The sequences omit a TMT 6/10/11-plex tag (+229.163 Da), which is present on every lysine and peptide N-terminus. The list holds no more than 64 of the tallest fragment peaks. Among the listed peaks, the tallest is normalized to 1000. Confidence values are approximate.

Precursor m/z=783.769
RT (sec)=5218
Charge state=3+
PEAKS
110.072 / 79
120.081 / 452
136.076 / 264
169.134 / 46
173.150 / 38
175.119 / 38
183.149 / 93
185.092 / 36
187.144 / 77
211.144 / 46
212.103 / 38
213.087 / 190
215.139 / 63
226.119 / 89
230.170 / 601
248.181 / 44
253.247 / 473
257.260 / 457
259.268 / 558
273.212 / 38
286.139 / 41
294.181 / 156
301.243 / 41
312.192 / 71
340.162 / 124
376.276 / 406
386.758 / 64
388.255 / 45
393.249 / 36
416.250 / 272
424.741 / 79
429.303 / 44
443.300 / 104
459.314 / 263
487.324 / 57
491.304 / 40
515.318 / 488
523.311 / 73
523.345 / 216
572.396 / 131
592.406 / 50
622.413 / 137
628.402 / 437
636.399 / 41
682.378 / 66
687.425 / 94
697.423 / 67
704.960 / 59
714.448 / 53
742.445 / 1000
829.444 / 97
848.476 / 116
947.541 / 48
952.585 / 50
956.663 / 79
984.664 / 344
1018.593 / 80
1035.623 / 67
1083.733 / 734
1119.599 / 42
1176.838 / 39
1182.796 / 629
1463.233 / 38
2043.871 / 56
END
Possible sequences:
  WVINPLTLGDYPDIM(ox)K - confident, 99%
Formula: C104[13C]8H175N21[15N]2O29S
Calculated mass: 2348.2856 Da
Source protein: Beta-glucosidase (KIW84_034157, A0A9D5B4T7)
Measured neutral mass: 2348.285 Da
Residues whose order the peaks leave open: P5-L6, T7-Y11, P12-D13
Marked peaks: {"136.076": "immonium Y", "230.170": "tag ion", "286.139": "LGD internal", "294.181": "PLT-H2O internal", "312.192": "PLT internal", "376.276": "y1", "388.255": "a1", "416.250": "b1", "424.741": "y5++", "459.314": "y2-CH4SO", "487.324": "a2", "515.318": "b2", "523.311": "y2", "572.396": "y3-CH4SO", "628.402": "b3", "636.399": "y3", "687.425": "y4-CH4SO", "714.448": "a4", "742.445": "b4", "848.476": "y5", "947.541": "y6-CH4SO", "952.585": "b6", "1035.623": "b7-H2O"}

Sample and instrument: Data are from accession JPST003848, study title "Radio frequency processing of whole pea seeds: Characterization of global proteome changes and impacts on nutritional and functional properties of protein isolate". The sample was sourced from Lathyrus oleraceus subsp. oleraceus. Sample conditions: material: seed protein isolate. The protein sample was treated with trypsin for digestion. Data acquired on Q Exactive.